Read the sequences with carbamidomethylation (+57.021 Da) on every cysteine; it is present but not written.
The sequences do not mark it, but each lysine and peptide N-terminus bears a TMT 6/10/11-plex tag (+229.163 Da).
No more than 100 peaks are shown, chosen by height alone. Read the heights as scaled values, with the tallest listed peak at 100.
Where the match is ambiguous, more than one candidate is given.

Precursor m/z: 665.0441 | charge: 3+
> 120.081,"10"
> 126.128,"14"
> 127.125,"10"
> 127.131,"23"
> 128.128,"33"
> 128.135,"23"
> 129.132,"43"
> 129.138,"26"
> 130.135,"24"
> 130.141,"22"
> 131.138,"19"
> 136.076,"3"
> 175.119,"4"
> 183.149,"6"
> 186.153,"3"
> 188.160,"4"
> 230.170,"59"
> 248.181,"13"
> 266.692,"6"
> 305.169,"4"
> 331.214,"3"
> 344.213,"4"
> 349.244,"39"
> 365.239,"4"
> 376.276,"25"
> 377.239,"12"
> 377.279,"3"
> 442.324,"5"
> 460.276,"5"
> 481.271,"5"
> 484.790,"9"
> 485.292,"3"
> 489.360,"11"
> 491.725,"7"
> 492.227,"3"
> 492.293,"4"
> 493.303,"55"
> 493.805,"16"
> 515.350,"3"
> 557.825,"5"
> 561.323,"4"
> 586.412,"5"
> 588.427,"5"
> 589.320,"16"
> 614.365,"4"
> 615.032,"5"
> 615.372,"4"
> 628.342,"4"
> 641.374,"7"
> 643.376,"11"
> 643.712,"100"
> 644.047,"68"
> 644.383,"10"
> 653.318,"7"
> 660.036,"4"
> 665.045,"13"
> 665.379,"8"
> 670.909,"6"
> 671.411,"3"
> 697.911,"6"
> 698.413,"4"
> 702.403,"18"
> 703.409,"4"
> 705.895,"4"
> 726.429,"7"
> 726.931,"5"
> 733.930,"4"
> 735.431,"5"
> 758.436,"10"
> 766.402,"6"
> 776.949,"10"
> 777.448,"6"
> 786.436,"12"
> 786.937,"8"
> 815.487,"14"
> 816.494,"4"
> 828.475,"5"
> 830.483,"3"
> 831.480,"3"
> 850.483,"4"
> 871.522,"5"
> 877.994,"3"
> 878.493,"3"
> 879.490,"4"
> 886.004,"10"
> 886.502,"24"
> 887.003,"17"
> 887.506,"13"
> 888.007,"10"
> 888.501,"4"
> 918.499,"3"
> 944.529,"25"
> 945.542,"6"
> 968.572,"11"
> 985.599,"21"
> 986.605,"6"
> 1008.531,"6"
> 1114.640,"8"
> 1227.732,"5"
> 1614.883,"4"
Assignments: 376.28 (y1 +K), 266.69 (y2++ +R), 331.21 (y3++ +E), 985.60 (y6 +PLN), 493.30 (y6++), 1114.64 (y7 +E), 557.83 (y7++), 1227.73 (y8 +L), 614.37 (y8++), 670.91 (y9++ +L), 735.43 (y10++ +E), 377.24 (b1 +F), 653.32 (b3 +M[+15.9949]E), 766.40 (b4 +L), 879.49 (b5 +L), 1008.53 (b6 +E), 515.35 (y2-NH3), 758.44 (y4-NH3), 871.52 (y5-NH3), 968.57 (y6-NH3), 484.79 (y6-NH3++), 726.43 (y10-H2O++), 460.28 (b2-CH4SO), 589.32 (b3-CH4SO), 702.40 (b4-CH4SO), 815.49 (b5-CH4SO), 944.53 (b6-CH4SO), 349.24 (a1), 643.71 (p-CH4SO+++), 665.05 (p+++), 120.08 (F immonium), 230.17 (tag ion), 126.13 (tag reporter), 127.13 (tag reporter), 127.13 (tag reporter), 128.13 (tag reporter), 128.14 (tag reporter), 129.13 (tag reporter), 129.14 (tag reporter), 130.14 (tag reporter), 130.14 (tag reporter), 131.14 (tag reporter), 377.28 (y1 iso1), 485.29 (y6-NH3++ iso1), 493.81 (y6++ iso1), 644.05 (p-CH4SO+++ iso1), 644.38 (p-CH4SO+++ iso2), 665.38 (p+++ iso1), 671.41 (y9++ iso1), 703.41 (b4-CH4SO iso1), 726.93 (y10-H2O++ iso1), 816.49 (b5-CH4SO iso1), 986.61 (y6 iso1)
Peptide candidates:
1. FM[+15.9949]ELLEPLNERK | 99%
Modified residues: oxidation on M2
Formula: C84[13C]8H151N19[15N]2O25S
Calculated mass: 1992.1120 Da
Precursor error: -0.8 ppm
Backbone bonds with an ion: 9 of 11
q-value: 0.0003
Protein match: Spectrin beta chain, non-erythrocytic 1 (SPTBN1, Q01082)
Residues: 1467-1478

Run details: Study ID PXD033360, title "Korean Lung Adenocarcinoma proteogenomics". Sample organism: Homo sapiens. The sample: material: lung tissue; clinical group: never-smoker lung adenocarcinoma without EGFR or ALK alteration; extract: tryptic peptides, high-pH reversed-phase fraction, global proteome; fraction: 8. For digestion, trypsin was used. The mass spectrometer used was Q Exactive, with HCD as the fragmentation method.